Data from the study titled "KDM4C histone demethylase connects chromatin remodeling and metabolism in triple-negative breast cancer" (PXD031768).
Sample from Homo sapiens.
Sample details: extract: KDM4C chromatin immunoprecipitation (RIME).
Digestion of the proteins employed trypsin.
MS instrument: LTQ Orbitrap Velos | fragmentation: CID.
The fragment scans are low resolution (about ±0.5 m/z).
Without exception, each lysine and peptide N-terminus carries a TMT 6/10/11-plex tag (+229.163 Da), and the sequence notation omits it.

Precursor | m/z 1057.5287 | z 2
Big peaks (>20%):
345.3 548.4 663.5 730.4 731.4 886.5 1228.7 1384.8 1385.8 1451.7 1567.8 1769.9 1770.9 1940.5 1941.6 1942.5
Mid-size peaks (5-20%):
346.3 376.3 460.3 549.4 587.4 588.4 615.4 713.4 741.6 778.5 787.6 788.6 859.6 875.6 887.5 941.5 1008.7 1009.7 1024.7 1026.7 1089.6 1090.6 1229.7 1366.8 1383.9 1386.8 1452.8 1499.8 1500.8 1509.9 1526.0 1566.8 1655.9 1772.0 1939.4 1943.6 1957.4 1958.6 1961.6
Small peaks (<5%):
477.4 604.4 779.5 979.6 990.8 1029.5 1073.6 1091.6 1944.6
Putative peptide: DNGVDGVWTYDDATK 99%
Modifications: only the fixed ones
Monoisotopic mass: 2113.0370 Da
Precursor error: +2.8 ppm
Intensity explained: 74%
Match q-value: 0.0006
Species: Streptococcus sp.
Neutral mass: 2113.043 Da
Peptide ends: one end was not made by the enzyme
Identified fragments:
* 1384.8 = y10
* 730.4 = b5
* 548.4 = y3
* 731.4 = b5 isotope
* 1385.8 = y10 isotope
* 663.5 = y4
* 1228.7 = y8
* 1770.9 = y14 isotope
* 345.3 = b1
* 1769.9 = y14
* 886.5 = b7
* 1567.8 = b12 isotope
* 1451.7 = b11
* 1566.8 = b12
* 1452.8 = b11 isotope
* 1499.8 = y11
* 1655.9 = y13
* 376.3 = y1
* 887.5 = b7 isotope
* 549.4 = y3 isotope
* 941.5 = y6
* 1229.7 = y8 isotope
* 1500.8 = y11 isotope
* 778.5 = y5
* 713.4 = b5-NH3
* 1024.7 = y7-H2O
* 587.4 = a4
* 615.4 = b4
* 741.6 = y11-H2O(2+)
* 1366.8 = y10-H2O
* 787.6 = b6
* 779.5 = y5 isotope
* 477.4 = y2